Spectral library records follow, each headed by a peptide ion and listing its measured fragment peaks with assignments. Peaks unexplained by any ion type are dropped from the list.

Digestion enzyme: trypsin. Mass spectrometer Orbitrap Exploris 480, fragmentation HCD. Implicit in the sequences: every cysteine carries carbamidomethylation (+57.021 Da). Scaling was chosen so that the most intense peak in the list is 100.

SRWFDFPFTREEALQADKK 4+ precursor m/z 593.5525
120.08  90 = Imm-F
129.10  36 = y1-H2O
130.09  7 = y1-NH3
147.11  15 = y1
275.21  23 = y2
346.66  5 = b5++
390.23  5 = y3
461.27  13 = y4
511.61  10 = y13+++
511.94  12 = y13+++ M+1
572.30  8 = y5-NH3
577.29  5 = b4
589.33  10 = y5
644.85  8 = y11++
692.31  100 = b5
718.38  27 = y12++
757.90  7 = y13-H2O++
758.40  13 = y13-NH3++
766.91  48 = y13++
799.87  21 = b12++
835.39  23 = b13++
839.38  26 = b6
891.94  12 = b14++
Certainty: 0.99

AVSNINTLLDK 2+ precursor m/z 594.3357
129.10  5 = y1-H2O
130.09  3 = y1-NH3
143.12  100 = a2
147.11  7 = y1
171.11  34 = b2
174.09  2 = SN-CO internal
202.08  16 = SN internal
258.14  5 = b3
262.14  14 = y2
315.17  4 = SNI internal
354.18  3 = b4-H2O
375.22  13 = y3
443.25  3 = TLLD internal
488.31  8 = y4
589.36  15 = y5
686.37  3 = y6-NH3
703.40  10 = y6
816.48  4 = y7
930.53  3 = y8
1000.53  4 = y9-NH3
1017.56  14 = y9
Certainty: 0.99